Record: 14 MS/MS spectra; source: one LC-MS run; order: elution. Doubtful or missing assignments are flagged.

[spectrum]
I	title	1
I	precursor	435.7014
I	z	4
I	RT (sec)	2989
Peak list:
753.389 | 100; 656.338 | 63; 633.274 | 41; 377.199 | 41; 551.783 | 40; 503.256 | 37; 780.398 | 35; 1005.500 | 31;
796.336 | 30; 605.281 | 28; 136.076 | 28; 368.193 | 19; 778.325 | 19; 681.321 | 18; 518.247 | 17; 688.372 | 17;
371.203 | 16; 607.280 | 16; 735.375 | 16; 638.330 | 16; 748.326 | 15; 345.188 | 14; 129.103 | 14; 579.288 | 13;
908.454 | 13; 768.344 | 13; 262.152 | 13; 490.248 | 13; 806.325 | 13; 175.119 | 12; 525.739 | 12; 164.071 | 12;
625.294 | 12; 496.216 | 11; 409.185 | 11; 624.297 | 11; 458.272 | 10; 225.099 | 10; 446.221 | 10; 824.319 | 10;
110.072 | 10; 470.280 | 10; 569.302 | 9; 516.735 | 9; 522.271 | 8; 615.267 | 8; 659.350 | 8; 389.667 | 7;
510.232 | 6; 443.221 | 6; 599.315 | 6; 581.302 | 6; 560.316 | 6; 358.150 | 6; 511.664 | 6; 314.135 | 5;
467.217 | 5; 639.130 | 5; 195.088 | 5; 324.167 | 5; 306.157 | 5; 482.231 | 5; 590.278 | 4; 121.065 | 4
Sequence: [Formyl]-YDSVHGHYPGEVSHK (prob. 0.70); YDS[Formyl]VHGHYPGEVSHK (prob. 0.15)
The fragments leave the site open.
Peak identities (best match): 371.20 -> y3; 470.28 -> y4; 599.32 -> y5; 656.34 -> y6; 753.39 -> y7; 377.20 -> y7²⁺; 306.16 -> y8³⁺; 624.30 -> y11²⁺; 824.32 -> b7; 129.10 -> y1-H2O; 581.30 -> y5-H2O; 638.33 -> y6-H2O; 735.38 -> y7-H2O; 368.19 -> y7-H2O²⁺; 518.25 -> y9-H2O²⁺; 806.33 -> b7-H2O; 164.07 -> a1; 796.34 -> a7; 324.17 -> int SVH; 358.15 -> int GHY; 607.28 -> int PGEVSH; 110.07 -> Imm-H; 136.08 -> Imm-Y

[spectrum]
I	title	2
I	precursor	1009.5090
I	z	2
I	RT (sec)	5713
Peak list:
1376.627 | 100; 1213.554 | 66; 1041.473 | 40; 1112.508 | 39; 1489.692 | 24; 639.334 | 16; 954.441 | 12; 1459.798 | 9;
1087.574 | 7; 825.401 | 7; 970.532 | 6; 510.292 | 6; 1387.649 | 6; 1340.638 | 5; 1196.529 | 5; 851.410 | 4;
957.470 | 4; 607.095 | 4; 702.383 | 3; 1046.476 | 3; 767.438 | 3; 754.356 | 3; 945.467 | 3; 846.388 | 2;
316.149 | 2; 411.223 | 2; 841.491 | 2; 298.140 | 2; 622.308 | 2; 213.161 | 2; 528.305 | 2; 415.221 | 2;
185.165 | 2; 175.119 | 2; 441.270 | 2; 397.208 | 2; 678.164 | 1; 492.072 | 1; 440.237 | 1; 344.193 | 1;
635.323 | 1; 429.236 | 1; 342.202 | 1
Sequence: VILDSIYTASEADQAHQR as its M+1 isotope (prob. 0.99)
Peak identities: 175.12 -> y1; 440.24 -> y3; 639.33 -> y5; 754.36 -> y6; 825.40 -> y7; 954.44 -> y8; 1041.47 -> y9; 1112.51 -> y10; 1213.55 -> y11; 1376.63 -> y12; 1489.69 -> y13; 846.39 -> y15²⁺; 213.16 -> b2; 441.27 -> b4; 528.31 -> b5; 622.31 -> y5-NH3; 1196.53 -> y11-NH3; 510.29 -> b5-H2O; 185.17 -> a2; 298.14 -> int LDS-H2O; 316.15 -> int LDS; 342.20 -> int ILD; 429.24 -> int ILDS

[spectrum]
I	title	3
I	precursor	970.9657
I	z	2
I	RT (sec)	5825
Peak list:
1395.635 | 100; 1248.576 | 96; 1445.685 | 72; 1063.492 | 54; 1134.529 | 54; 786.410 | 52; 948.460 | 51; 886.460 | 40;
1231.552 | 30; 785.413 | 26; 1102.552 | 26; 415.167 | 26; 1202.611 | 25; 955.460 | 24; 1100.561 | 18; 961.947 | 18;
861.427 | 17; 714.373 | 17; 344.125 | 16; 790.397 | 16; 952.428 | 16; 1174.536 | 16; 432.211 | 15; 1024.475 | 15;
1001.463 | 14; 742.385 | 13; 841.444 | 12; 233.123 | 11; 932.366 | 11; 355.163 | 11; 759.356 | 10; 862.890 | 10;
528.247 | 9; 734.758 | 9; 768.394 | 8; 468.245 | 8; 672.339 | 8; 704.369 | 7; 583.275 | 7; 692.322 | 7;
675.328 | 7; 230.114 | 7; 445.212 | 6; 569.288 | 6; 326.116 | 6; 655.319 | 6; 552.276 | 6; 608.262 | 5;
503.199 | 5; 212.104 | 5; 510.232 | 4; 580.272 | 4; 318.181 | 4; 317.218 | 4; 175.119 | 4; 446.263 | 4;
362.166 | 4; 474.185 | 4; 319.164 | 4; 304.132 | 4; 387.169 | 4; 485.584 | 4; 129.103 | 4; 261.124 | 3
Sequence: QTMALFNADSASQEEVAK as its M+1 isotope (prob. 0.99)
Peak identities: 317.22 -> y3; 446.26 -> y4; 790.40 -> y7; 861.43 -> y8; 948.46 -> y9; 1063.49 -> y10; 1134.53 -> y11; 1248.58 -> y12; 1395.64 -> y13; 230.11 -> b2; 129.10 -> y1-H2O; 1231.55 -> y12-NH3; 212.10 -> b2-H2O; 344.13 -> b3-NH3; 415.17 -> b4-NH3; 528.25 -> b5-NH3; 675.33 -> b6-NH3; 961.95 -> prec-NH3²⁺; 304.13 -> int TMA; 474.19 -> int SQEE

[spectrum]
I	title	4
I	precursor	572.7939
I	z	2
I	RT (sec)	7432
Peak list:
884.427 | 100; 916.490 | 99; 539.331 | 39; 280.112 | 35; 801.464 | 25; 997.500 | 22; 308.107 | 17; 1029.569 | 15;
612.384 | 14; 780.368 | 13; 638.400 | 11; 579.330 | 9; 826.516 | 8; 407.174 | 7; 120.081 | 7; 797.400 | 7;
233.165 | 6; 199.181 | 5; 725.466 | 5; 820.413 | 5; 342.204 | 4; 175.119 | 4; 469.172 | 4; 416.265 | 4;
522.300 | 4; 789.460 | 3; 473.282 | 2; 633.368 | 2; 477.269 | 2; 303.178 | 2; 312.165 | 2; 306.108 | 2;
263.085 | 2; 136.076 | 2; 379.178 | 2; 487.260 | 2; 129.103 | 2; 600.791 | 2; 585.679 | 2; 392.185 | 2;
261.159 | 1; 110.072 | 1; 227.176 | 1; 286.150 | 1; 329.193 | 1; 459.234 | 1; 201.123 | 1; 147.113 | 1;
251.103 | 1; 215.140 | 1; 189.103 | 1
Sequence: FLSW[Dioxidation]YIQR (prob. 0.90)
Peak identities: 175.12 -> y1; 303.18 -> y2; 416.27 -> y3; 579.33 -> y4; 797.40 -> y5; 884.43 -> y6; 997.50 -> y7; 261.16 -> b2; 286.15 -> y2-NH3; 780.37 -> y5-NH3; 233.17 -> a2; 469.17 -> int SW[Dioxidation]Y; 120.08 -> Imm-F; 136.08 -> Imm-Y

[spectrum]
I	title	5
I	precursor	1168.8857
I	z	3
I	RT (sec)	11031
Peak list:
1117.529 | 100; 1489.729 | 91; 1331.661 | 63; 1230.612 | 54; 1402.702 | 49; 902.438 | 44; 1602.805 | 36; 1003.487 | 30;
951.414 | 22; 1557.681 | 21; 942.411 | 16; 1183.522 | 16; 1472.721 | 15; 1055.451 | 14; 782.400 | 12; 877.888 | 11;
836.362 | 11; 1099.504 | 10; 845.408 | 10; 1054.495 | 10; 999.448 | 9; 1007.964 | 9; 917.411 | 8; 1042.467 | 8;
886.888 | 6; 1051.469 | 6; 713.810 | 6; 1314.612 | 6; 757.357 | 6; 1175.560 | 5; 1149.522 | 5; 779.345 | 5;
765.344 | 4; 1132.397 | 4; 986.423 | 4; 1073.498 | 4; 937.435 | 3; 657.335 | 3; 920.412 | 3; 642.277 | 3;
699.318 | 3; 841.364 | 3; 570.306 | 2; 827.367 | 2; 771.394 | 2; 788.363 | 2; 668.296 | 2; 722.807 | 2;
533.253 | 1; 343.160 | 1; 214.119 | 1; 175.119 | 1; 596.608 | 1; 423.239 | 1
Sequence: AAAETSEKEHEC[Carbamidomethyl]TLNTELSATLNTGSTSFTFR as its M+1 isotope (prob. 0.99)
Peak identities: 175.12 -> y1; 423.24 -> y3; 570.31 -> y4; 657.34 -> y5; 845.41 -> y7; 902.44 -> y8; 1003.49 -> y9; 1117.53 -> y10; 1230.61 -> y11; 1331.66 -> y12; 1402.70 -> y13; 1489.73 -> y14; 1602.81 -> y15; 214.12 -> b3; 343.16 -> b4; 917.41 -> b9; 1054.50 -> b10; 1183.52 -> b11; 722.81 -> b13²⁺; 1557.68 -> b14; 779.35 -> b14²⁺; 836.36 -> b15²⁺; 886.89 -> b16²⁺; 951.41 -> b17²⁺; 1007.96 -> b18²⁺; 1051.47 -> b19²⁺; 1099.50 -> y10-H2O; 1314.61 -> y12-NH3; 1472.72 -> y14-NH3; 642.28 -> b7-H2O; 713.81 -> b13-H2O²⁺; 827.37 -> b15-H2O²⁺; 877.89 -> b16-H2O²⁺; 942.41 -> b17-H2O²⁺; 999.45 -> b18-NH3²⁺; 1042.47 -> b19-H2O²⁺

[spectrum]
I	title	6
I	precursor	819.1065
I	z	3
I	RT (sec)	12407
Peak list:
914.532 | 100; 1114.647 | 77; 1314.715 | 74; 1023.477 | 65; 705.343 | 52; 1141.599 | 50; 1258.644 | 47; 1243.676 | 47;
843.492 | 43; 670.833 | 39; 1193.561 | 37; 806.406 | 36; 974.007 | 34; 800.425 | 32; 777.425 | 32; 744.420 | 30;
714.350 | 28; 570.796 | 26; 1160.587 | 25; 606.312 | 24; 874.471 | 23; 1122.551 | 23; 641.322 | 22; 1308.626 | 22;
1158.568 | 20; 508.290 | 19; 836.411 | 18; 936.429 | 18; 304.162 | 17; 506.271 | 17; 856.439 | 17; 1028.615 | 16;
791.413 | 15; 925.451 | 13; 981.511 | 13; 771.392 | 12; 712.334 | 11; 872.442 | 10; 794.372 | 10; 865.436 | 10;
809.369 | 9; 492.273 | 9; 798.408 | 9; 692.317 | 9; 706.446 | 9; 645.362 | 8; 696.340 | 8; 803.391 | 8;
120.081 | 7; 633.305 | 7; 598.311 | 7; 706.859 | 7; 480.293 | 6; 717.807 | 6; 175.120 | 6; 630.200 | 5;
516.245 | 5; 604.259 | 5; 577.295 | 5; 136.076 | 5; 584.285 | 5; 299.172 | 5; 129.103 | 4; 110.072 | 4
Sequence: VLSAHPTAPHEAESIAVVLLDER as its M+1 isotope (prob. 0.99)
Peak identities: 175.12 -> y1; 304.16 -> y2; 645.36 -> y5; 744.42 -> y6; 843.49 -> y7; 914.53 -> y8; 1114.65 -> y10; 1243.68 -> y11; 1314.72 -> y12; 974.01 -> y18²⁺; 508.29 -> b5; 777.43 -> b8; 874.47 -> b9; 506.27 -> b10²⁺; 570.80 -> b11²⁺; 606.31 -> b12²⁺; 670.83 -> b13²⁺; 714.35 -> b14²⁺; 806.41 -> b16²⁺; 1122.55 -> b11-H2O; 705.34 -> b14-H2O²⁺; 480.29 -> a5; 110.07 -> Imm-H

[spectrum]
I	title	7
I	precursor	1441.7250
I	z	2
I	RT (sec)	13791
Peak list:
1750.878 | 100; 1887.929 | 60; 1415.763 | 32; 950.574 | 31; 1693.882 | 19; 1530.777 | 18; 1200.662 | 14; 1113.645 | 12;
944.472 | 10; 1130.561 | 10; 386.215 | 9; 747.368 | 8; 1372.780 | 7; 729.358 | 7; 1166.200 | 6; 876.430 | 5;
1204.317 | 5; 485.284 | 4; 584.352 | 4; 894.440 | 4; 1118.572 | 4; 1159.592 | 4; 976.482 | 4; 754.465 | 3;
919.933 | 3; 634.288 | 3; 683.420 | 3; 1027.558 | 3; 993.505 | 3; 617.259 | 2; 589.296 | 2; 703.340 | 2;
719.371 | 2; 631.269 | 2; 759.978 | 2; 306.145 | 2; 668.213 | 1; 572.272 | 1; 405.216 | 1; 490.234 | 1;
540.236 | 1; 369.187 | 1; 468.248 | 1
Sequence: SAFVDNIFVHGYDSQSYPVAVVVPNR as its M+2 isotope (prob. 0.99)
Peak identities: 386.22 -> y3; 485.28 -> y4; 584.35 -> y5; 683.42 -> y6; 754.47 -> y7; 950.57 -> y9; 1113.65 -> y10; 1200.66 -> y11; 1415.76 -> y13; 1530.78 -> y14; 1750.88 -> y16; 1887.93 -> y17; 944.47 -> y17²⁺; 306.15 -> b3; 405.22 -> b4; 634.29 -> b6; 747.37 -> b7; 894.44 -> b8; 993.51 -> b9; 1130.56 -> b10; 369.19 -> y3-NH3; 617.26 -> b6-NH3; 729.36 -> b7-H2O; 876.43 -> b8-H2O; 976.48 -> b9-NH3; 719.37 -> a7; 490.23 -> int DNIF

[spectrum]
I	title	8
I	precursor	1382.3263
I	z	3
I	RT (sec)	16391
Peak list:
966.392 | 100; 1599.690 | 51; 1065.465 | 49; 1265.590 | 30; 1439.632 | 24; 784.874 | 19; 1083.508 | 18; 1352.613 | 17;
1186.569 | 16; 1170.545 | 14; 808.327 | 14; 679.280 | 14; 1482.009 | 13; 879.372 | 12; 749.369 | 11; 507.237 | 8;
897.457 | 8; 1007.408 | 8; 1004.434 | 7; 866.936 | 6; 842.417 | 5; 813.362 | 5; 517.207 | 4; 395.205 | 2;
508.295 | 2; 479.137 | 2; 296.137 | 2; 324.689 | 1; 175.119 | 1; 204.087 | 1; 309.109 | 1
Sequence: ASHVINQFADSPTEAISSLSSLSSLC[Carbamidomethyl]SSSLVSAEGDC[Carbamidomethyl]ATR as its M+3 isotope (prob. 0.90)
Peak identities: 175.12 -> y1; 507.24 -> y4; 679.28 -> y6; 808.33 -> y7; 879.37 -> y8; 966.39 -> y9; 1065.47 -> y10; 1265.59 -> y12; 1352.61 -> y13; 1439.63 -> y14; 1599.69 -> y15; 296.14 -> b3; 395.21 -> b4; 508.30 -> b5; 897.46 -> b8; 1083.51 -> b10; 1170.55 -> b11; 784.87 -> b15²⁺

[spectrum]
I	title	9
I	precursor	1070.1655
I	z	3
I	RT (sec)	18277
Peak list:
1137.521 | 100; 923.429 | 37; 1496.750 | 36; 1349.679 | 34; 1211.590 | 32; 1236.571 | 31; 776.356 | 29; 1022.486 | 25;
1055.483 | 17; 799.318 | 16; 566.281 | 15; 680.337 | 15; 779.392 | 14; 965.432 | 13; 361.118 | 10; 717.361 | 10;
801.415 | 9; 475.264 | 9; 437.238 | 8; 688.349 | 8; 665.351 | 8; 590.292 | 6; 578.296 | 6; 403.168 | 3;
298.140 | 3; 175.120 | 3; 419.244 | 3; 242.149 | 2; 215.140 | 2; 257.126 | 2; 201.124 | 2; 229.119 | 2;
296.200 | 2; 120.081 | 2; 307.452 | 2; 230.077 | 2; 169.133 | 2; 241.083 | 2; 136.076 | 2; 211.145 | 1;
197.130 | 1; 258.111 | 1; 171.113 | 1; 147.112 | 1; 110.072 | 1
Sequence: MNDVTIQQTTQGYC[Carbamidomethyl]AFLVDVFGEDGKDR as its M+1 isotope (prob. 0.85)
Peak identities: 175.12 -> y1; 475.26 -> y4; 590.29 -> y5; 776.36 -> y7; 923.43 -> y8; 1022.49 -> y9; 1137.52 -> y10; 1349.68 -> y12; 1496.75 -> y13; 361.12 -> b3; 965.43 -> y17-H2O²⁺; 197.13 -> int TI-H2O; 201.12 -> int VT; 215.14 -> int TI; 230.08 -> int ND; 242.15 -> int IQ; 257.13 -> int QQ; 120.08 -> Imm-F; 136.08 -> Imm-Y

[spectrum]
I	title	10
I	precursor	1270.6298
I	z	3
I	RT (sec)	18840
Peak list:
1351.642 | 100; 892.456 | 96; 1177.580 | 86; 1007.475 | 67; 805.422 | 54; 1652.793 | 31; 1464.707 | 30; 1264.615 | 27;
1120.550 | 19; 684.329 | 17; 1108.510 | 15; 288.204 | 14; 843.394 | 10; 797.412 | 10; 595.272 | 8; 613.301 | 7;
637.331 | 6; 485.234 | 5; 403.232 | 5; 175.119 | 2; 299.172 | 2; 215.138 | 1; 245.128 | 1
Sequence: EGAQAGVAGGETPFLEGISSLGGATSLSSGLDSPASFDLR as its M+1 isotope (prob. 0.90)
Peak identities: 175.12 -> y1; 288.20 -> y2; 403.23 -> y3; 637.33 -> y5; 805.42 -> y7; 892.46 -> y8; 1007.48 -> y9; 1120.55 -> y10; 1177.58 -> y11; 1264.62 -> y12; 1351.64 -> y13; 1464.71 -> y14; 1652.79 -> y16; 613.30 -> b7; 684.33 -> b8; 595.27 -> b7-H2O; 1108.51 -> b13-NH3; 245.13 -> int PF; 299.17 -> int AGVA

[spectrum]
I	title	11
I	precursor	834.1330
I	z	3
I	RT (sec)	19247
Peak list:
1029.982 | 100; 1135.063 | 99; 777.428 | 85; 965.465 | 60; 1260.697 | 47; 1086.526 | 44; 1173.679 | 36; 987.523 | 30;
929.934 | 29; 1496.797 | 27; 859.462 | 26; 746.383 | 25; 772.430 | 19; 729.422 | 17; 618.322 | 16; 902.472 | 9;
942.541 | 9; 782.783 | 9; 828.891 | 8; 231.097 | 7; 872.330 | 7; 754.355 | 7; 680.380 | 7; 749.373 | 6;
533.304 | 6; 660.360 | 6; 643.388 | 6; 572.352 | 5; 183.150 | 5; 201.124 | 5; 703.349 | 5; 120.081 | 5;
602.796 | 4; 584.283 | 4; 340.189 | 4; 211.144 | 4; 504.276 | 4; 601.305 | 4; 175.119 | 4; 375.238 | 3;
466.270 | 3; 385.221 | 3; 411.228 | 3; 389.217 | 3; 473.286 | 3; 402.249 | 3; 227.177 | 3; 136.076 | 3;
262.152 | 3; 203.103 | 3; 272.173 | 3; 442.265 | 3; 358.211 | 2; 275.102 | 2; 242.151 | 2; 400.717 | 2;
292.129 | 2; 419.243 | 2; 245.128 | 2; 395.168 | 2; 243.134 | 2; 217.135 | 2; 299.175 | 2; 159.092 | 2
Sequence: TETPFLLSLHVSPSLVPFSASIR as its M+2 isotope (prob. 0.85)
Peak identities: 175.12 -> y1; 375.24 -> y3; 533.30 -> y5; 680.38 -> y6; 777.43 -> y7; 389.22 -> y7²⁺; 1173.68 -> y11; 1260.70 -> y12; 1496.80 -> y14; 231.10 -> b2; 358.21 -> y3-NH3; 859.46 -> y8-NH3; 746.38 -> b14-H2O²⁺; 203.10 -> a2; 120.08 -> Imm-F

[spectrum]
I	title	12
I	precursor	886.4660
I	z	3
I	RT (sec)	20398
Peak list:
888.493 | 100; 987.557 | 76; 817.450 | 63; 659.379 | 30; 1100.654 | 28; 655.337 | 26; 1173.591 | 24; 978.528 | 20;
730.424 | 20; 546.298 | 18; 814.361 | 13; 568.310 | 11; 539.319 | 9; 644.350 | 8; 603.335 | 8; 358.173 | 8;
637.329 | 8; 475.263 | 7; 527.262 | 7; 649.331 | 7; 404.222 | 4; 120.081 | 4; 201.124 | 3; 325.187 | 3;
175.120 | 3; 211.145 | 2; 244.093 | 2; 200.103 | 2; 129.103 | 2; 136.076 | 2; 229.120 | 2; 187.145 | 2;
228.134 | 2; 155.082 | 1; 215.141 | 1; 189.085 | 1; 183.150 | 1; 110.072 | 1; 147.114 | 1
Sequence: AQGTPLSPSSQQAMTALVASALAAAASR as its M+1 isotope (prob. 0.98)
Peak identities: 175.12 -> y1; 404.22 -> y4; 475.26 -> y5; 546.30 -> y6; 659.38 -> y7; 730.42 -> y8; 817.45 -> y9; 888.49 -> y10; 987.56 -> y11; 1100.65 -> y12; 200.10 -> b2; 358.17 -> b4; 568.31 -> b6; 655.34 -> b7; 637.33 -> b7-H2O; 183.15 -> int PL-CO; 201.12 -> int LS; 211.15 -> int PL

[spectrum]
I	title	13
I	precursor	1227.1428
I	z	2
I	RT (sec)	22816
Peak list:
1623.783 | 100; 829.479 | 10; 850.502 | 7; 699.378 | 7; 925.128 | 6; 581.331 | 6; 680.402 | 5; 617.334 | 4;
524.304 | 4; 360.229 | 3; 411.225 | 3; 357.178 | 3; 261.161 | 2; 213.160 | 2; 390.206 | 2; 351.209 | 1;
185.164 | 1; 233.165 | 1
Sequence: VLFLENLPEDATMEGLVSLFSK as its M+1 isotope (prob. 0.90)
Peak identities: 581.33 -> y5; 680.40 -> y6; 850.50 -> y8; 1623.78 -> y15; 213.16 -> b2; 360.23 -> b3; 829.48 -> b7; 699.38 -> b6-NH3; 185.16 -> a2; 233.17 -> int LF-CO; 261.16 -> int LF; 357.18 -> int LEN; 390.21 -> int FLE

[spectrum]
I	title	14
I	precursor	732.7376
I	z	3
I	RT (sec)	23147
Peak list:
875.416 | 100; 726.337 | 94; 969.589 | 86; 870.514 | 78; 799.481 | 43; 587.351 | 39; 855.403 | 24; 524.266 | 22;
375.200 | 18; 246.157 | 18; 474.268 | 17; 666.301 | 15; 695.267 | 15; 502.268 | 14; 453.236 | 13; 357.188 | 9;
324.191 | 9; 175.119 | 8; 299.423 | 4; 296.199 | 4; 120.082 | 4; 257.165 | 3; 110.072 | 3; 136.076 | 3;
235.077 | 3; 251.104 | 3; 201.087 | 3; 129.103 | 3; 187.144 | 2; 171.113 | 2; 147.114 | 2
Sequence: SM[Oxidation]YSSGLLLSAVVAALLQAQR as its M+2 isotope (prob. 0.90)
Peak identities: 175.12 -> y1; 502.27 -> y4; 799.48 -> y7; 870.51 -> y8; 969.59 -> y9; 235.08 -> b2; 855.40 -> b8; 357.19 -> y3-NH3; 171.11 -> int GL; 251.10 -> int YS; 136.08 -> Imm-Y

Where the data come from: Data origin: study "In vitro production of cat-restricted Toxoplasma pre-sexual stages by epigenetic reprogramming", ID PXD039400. The study covers Homo sapiens and Toxoplasma gondii RH. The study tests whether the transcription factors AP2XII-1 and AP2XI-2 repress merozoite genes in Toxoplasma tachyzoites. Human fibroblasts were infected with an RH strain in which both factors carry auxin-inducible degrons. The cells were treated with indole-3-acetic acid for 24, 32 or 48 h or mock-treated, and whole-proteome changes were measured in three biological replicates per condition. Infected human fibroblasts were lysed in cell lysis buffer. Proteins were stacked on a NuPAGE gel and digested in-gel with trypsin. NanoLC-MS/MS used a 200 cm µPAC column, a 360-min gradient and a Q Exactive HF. Experimental condition: strain: RH AP2XII-1 mAID / AP2XI-2 mAID; material: infected human foreskin fibroblast cells; genotype: AP2XII-1 and AP2XI-2 conditional double knockdown (auxin-inducible degron); treatment: indole-3-acetic acid (AP2 depletion); time: 48 h; medium: DMEM with 10% fetal bovine serum. The peptides result from digestion with trypsin. Tandem mass spectra were obtained on Q Exactive HF.